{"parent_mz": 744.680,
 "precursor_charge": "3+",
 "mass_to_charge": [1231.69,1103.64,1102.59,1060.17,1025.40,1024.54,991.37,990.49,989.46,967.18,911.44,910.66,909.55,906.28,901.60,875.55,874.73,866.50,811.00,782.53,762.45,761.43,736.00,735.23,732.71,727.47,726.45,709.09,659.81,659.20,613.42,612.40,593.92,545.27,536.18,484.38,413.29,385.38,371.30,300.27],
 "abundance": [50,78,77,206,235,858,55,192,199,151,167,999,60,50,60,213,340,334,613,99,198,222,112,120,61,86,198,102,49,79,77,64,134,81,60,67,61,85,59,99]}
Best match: IADIAQGFVMN(deam)GENVEDHSGK
Match probability: 90%
Other candidates: none found
Chemical formula: C94H146N26O35S | Monoisotopic mass: 2231.0165 Da | Explained intensity: 57% | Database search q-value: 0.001 | Precursor neutral mass: 2231.018 Da | Residues the ladder does not order: G12-K21
Ions assigned:
910.66	y17 2+
1024.54	y19 2+
811.00	y15 2+
874.73	y16 2+
1060.17	y20 2+
967.18	y18 2+
593.92	y11 2+
709.09	y13 2+
300.27	b3
782.53	y14 2+
659.20	y12 2+
484.38	b5
612.40	b6
413.29	b4
536.18	y10 2+
901.60	y17-H2O 2+

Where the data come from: The study's record names Bathymodiolus thermophilus and Bathymodiolus azoricus. Sample conditions: material: gill tissue. The proteins had been digested by trypsin. Expect fragment mass errors of up to 0.5 m/z.